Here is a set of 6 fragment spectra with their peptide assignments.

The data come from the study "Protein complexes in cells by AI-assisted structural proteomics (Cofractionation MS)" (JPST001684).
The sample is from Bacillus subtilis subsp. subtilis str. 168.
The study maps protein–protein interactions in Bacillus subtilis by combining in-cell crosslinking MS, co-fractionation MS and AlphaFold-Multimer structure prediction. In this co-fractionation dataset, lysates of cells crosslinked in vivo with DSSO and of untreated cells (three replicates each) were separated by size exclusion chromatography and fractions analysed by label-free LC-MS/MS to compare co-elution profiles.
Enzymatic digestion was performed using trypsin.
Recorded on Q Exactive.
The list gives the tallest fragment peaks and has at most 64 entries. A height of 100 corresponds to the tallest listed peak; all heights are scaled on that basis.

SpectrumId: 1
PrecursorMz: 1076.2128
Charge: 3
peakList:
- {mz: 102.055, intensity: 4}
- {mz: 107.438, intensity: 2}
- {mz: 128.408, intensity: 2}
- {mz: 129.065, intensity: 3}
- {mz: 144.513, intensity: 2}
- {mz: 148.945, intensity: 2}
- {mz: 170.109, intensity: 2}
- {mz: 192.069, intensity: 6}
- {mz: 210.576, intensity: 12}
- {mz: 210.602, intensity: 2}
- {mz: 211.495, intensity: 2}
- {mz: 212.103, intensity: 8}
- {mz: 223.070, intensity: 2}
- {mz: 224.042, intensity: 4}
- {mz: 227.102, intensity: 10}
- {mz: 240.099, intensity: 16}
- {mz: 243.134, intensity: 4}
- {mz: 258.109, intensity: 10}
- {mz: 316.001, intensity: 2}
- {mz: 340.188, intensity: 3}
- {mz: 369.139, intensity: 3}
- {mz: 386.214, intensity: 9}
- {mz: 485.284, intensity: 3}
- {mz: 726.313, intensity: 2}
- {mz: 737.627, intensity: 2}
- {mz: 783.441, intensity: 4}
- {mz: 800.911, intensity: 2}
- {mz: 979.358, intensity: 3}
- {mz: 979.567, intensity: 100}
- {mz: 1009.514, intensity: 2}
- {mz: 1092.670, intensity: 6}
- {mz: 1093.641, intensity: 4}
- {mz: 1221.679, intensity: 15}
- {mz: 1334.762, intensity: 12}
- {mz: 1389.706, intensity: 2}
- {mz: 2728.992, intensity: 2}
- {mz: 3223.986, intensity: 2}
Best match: EQEPEIAEHDTNKEEILEIPVNAIVPNR
Reliability: fairly high, 90%
Elemental formula: C139H224N38O50
Monoisotopic mass: 3225.6154 Da
Intensity explained: 76%
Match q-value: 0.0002
Organism: Bacillus subtilis
Observed mass: 3225.617 Da
Matched peaks: 102.055 (a1), 212.103 (int(PN)), 227.102 (int(EP)), 240.099 (b2-H2O), 243.134 (int(EI)), 258.109 (b2), 340.188 (int(PEI)), 369.139 (b3-H2O), 386.214 (y3), 485.284 (y4), 783.441 (y7), 979.567 (y9), 1092.670 (y10), 1221.679 (y11), 1334.762 (y12)

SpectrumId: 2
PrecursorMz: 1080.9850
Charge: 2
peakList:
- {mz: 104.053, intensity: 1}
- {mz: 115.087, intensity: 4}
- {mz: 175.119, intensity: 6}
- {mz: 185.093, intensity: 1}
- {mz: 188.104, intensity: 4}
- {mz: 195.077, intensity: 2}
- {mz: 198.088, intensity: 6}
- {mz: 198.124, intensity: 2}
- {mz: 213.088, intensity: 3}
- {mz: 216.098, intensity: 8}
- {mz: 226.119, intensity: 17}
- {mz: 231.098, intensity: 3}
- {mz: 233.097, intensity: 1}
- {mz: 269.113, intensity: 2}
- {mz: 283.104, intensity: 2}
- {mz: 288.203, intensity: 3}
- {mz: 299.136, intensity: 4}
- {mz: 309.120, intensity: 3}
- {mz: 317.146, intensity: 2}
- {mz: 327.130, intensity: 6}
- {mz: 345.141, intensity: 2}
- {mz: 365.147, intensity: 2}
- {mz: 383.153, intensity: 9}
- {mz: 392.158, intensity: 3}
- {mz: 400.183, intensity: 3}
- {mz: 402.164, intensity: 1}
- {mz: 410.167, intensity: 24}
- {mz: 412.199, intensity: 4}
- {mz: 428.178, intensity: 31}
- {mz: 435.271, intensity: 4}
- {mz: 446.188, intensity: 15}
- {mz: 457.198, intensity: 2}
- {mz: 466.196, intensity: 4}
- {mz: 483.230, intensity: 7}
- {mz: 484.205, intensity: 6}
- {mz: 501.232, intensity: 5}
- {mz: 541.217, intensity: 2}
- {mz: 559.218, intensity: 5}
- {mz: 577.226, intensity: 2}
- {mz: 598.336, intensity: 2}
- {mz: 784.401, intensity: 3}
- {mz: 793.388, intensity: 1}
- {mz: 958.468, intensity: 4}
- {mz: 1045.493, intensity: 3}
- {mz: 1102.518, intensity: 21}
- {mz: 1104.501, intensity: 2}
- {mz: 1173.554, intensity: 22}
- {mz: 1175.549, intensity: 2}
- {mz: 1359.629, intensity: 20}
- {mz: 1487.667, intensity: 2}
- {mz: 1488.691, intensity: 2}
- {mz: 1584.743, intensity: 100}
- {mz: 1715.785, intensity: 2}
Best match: ETNTMPQWAGSC[+71.0371]WYFLR
Reliability: fairly high, 90%
Organism: Bacillus subtilis
Observed mass: 2159.955 Da
Matched peaks: 104.053 (immonium M), 175.119 (y1), 188.104 (int(TN-CO)), 198.088 (int(TN-H2O)), 198.124 (int(PQ-CO)), 213.088 (b2-H2O), 216.098 (int(TN)), 226.119 (int(PQ)), 231.098 (b2), 233.097 (int(TM)), 288.203 (y2), 317.146 (a3), 327.130 (b3-H2O), 345.141 (b3), 412.199 (int(PQW)), 428.178 (b4-H2O), 435.271 (y3), 446.188 (b4), 559.218 (b5-H2O), 577.226 (b5), 598.336 (y4), 958.468 (y6), 1045.493 (y7), 1102.518 (y8), 1173.554 (y9), 1359.629 (y10), 1584.743 (y12), 1715.785 (y13)

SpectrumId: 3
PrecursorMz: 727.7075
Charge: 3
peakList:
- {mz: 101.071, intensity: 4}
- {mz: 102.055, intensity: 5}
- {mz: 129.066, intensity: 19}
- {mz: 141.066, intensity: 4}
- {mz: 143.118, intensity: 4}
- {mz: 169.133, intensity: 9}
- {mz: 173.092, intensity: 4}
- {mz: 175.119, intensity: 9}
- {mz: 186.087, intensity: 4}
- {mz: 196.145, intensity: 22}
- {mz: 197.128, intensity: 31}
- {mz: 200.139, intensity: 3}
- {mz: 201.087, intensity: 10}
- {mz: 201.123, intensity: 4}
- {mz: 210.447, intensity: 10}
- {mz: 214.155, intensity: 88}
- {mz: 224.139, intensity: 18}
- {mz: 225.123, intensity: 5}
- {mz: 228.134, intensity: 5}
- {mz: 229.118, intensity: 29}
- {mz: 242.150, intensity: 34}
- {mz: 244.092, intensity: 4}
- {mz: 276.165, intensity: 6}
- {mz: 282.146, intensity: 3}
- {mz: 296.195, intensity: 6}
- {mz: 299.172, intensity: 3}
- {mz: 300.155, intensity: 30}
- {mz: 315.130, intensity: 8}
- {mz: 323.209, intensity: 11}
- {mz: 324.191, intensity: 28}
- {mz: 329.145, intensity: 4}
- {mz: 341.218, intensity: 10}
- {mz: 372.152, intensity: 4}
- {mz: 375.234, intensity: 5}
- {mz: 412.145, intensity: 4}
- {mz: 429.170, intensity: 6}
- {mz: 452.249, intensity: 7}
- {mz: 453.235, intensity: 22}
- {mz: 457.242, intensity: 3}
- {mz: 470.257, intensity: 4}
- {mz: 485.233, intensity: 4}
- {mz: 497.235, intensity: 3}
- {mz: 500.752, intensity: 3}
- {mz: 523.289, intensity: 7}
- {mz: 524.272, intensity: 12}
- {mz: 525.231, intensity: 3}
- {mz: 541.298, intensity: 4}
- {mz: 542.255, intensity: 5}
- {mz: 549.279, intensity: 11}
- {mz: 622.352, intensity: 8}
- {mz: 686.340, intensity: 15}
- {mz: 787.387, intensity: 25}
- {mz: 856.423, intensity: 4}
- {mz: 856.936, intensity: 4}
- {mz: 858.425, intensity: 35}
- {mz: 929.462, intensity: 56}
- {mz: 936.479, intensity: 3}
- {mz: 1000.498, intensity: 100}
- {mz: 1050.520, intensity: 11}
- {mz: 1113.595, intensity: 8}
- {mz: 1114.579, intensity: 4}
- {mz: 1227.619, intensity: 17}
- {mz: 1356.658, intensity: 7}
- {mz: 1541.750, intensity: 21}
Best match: QIVEAVGGAENIAAATHC[+71.0371]VTR
Reliability: fairly high, 90%
Organism: Bacillus subtilis
Observed mass: 2180.101 Da
Matched peaks: 101.071 (a1), 102.055 (immonium E), 129.066 (int(GA)), 173.092 (int(AT)), 175.119 (y1), 186.087 (int(GGA)), 200.139 (int(NI-CO)), 201.087 (int(EA)), 201.123 (int(VT)), 214.155 (a2), 224.139 (b2-H2O), 225.123 (b2-NH3), 228.134 (int(NI)), 229.118 (int(VE)), 242.150 (b2), 244.092 (int(EN)), 276.165 (y2), 282.146 (int(VEA-H2O)), 299.172 (int(NIA)), 300.155 (int(VEA)), 315.130 (int(AEN)), 323.209 (b3-H2O), 324.191 (b3-NH3), 341.218 (b3), 372.152 (int(GAEN)), 375.234 (y3), 452.249 (b4-H2O), 453.235 (b4-NH3), 470.257 (b4), 500.752 (y9^2+), 523.289 (b5-H2O), 524.272 (b5-NH3), 541.298 (b5), 549.279 (y4), 622.352 (b6-H2O), 686.340 (y5), 787.387 (y6), 856.423 (y17^2+), 858.425 (y7), 929.462 (y8), 936.479 (b10-H2O), 1000.498 (y9), 1050.520 (b11-H2O), 1227.619 (y11), 1356.658 (y12), 1541.750 (y15)

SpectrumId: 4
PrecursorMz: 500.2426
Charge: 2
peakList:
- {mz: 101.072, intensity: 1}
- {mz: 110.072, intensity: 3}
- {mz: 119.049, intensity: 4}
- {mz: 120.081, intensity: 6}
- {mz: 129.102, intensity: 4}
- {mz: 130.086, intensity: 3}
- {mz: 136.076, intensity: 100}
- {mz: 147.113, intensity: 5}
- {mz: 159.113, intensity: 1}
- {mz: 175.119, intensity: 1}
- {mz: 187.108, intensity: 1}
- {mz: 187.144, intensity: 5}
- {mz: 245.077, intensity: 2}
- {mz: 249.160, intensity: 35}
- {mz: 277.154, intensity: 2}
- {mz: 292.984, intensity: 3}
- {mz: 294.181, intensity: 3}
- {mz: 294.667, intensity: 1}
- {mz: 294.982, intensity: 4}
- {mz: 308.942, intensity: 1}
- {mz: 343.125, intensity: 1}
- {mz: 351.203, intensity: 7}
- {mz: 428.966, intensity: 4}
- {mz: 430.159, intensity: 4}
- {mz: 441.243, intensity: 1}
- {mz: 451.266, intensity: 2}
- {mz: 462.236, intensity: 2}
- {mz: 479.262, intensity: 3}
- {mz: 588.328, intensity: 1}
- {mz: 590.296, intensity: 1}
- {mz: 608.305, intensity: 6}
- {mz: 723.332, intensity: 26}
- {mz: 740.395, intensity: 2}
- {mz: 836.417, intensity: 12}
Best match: YLDEQGFK
Reliability: high, 99%
Elemental formula: C46H66N10O15
Monoisotopic mass: 998.4709 Da
Intensity explained: 86%
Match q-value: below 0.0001
Organism: Bacillus subtilis
Observed mass: 998.471 Da
Matched peaks: 101.072 (immonium Q), 120.081 (immonium F), 129.102 (y1-H2O), 130.086 (y1-NH3), 136.076 (immonium Y), 147.113 (y1), 245.077 (int(DE)), 249.160 (a2), 277.154 (b2), 294.181 (y2), 351.203 (y3), 430.159 (int(DEQG)), 462.236 (y4-NH3), 479.262 (y4), 590.296 (y5-H2O), 608.305 (y5), 723.332 (y6), 836.417 (y7)

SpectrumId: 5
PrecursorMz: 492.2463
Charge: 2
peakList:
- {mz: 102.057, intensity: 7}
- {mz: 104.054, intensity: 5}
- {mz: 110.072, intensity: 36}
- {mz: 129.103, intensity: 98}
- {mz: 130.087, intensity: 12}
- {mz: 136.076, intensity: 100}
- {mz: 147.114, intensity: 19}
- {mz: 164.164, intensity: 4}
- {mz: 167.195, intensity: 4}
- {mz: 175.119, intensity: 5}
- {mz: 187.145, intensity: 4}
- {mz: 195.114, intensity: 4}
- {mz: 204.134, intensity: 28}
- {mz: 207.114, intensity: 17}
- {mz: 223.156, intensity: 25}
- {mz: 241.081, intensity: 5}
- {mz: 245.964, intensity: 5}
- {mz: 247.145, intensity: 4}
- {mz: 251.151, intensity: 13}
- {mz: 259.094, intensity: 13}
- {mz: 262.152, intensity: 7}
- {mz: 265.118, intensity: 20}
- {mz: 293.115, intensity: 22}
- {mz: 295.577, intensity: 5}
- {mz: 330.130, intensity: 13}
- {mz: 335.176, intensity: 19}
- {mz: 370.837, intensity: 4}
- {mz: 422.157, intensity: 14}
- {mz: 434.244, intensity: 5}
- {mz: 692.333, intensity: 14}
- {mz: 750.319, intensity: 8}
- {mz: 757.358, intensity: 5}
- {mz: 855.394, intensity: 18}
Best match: KYEEVMGK
Reliability: high, 99%
Elemental formula: C43H70N10O14S
Monoisotopic mass: 982.4794 Da
Intensity explained: 60%
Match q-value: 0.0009
Organism: Bacillus subtilis
Observed mass: 982.478 Da
Matched peaks: 102.057 (immonium E), 104.054 (immonium M), 129.103 (y1-H2O), 130.087 (y1-NH3), 136.076 (immonium Y), 147.114 (y1), 204.134 (y2), 335.176 (y3), 422.157 (int(YEE)), 434.244 (y4), 692.333 (y6), 855.394 (y7)

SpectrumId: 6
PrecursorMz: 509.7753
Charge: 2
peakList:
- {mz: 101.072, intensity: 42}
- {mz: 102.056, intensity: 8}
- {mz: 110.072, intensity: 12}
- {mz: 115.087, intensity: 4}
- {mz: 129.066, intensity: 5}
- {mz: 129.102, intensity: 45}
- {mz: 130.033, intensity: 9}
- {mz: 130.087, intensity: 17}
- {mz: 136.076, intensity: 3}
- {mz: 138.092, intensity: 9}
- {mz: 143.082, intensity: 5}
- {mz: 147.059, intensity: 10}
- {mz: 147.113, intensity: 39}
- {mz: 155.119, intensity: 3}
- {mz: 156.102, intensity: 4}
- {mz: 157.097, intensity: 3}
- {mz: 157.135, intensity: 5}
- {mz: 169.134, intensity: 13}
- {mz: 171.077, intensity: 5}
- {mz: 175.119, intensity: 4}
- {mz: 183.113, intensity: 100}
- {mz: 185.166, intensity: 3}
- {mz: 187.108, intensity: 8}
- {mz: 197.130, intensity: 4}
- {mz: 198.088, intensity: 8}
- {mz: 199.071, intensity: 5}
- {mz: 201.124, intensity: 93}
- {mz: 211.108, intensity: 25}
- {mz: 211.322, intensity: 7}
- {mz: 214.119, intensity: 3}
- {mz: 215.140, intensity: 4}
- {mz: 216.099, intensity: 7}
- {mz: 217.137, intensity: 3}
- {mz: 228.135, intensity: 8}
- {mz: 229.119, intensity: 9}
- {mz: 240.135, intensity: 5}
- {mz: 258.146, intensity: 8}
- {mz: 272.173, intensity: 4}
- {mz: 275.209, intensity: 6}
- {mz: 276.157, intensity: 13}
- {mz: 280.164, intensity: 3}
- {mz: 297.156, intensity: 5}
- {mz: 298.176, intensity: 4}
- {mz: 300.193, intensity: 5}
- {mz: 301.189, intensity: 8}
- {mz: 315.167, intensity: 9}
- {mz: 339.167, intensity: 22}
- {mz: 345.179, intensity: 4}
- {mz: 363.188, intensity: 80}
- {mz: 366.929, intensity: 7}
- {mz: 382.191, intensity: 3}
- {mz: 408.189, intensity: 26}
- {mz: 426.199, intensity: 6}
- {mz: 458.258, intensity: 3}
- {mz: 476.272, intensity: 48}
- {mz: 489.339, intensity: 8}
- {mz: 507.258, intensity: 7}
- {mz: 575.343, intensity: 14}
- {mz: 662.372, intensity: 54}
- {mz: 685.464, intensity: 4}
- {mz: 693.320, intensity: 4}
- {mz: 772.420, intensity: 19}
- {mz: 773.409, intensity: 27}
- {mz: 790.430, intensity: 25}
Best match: EVQSVISEK
Reliability: high, 99%
Elemental formula: C43H75N11O17
Monoisotopic mass: 1017.5342 Da
Intensity explained: 67%
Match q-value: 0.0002
Organism: Bacillus subtilis
Observed mass: 1017.536 Da
Matched peaks: 101.072 (immonium Q), 102.056 (a1), 129.102 (y1-H2O), 130.087 (y1-NH3), 147.113 (y1), 187.108 (int(SV)), 198.088 (int(QS-H2O)), 201.124 (a2), 211.108 (b2-H2O), 216.099 (int(QS)), 228.135 (int(VQ)), 229.119 (b2), 258.146 (y2-H2O), 276.157 (y2), 297.156 (int(VQS-H2O)), 300.193 (int(SVI)), 315.167 (int(VQS)), 339.167 (b3-H2O), 345.179 (y3-H2O), 363.188 (y3), 426.199 (b4-H2O), 458.258 (y4-H2O), 476.272 (y4), 575.343 (y5), 662.372 (y6), 772.420 (y7-H2O), 773.409 (y7-NH3), 790.430 (y7)